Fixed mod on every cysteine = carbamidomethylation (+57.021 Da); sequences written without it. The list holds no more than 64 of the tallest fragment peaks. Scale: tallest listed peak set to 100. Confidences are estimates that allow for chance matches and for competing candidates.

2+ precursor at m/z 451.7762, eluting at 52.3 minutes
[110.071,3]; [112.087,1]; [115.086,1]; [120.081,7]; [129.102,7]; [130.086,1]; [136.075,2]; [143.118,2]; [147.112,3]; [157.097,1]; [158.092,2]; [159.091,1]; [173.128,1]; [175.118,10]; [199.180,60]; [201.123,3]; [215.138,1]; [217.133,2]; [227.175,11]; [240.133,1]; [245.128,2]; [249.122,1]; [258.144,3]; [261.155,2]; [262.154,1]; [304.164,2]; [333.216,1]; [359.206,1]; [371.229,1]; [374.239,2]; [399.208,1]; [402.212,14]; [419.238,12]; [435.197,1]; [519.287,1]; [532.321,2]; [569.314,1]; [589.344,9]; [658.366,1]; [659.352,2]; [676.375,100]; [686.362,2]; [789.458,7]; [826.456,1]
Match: LISGLPFR
Confidence: secure
Modified residues: none
Formula: C43H71N11O10
Monoisotopic mass: 901.5385 Da
Mass error: -0.8 ppm
Protein: Uncharacterized protein LOC116307005 (LOC116307005, A0A6P8J4T9)
Measured neutral mass: 901.538 Da
What each peak is: y6+ (676.375), a2+ (199.180), y3-NH3+ (402.212), y3+ (419.238), b2+ (227.175), y1+ (175.118), y5+ (589.344), immonium F (120.081), y7+ (789.458), int IS (201.123), int ISG (258.144), int PF-CO (217.133), int PF (245.128), y1-NH3+ (158.092), y6-NH3+ (659.352), y4+ (532.321), int IS-CO (173.128), int ISG-H2O (240.133), b4+ (371.229), immonium R-NH3 (112.087), y6-H2O+ (658.366)

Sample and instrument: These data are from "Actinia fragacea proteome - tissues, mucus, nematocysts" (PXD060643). Sample: Actinia fragacea. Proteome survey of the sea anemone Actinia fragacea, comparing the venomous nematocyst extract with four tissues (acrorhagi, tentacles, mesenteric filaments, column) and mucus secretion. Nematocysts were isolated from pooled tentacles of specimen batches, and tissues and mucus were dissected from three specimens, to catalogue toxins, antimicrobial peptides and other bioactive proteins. Recorded for this sample: material: nematocysts; extract: SDT buffer protein extract, trypsin digest. enzyme=trypsin. Spectra were acquired on Q Exactive HF.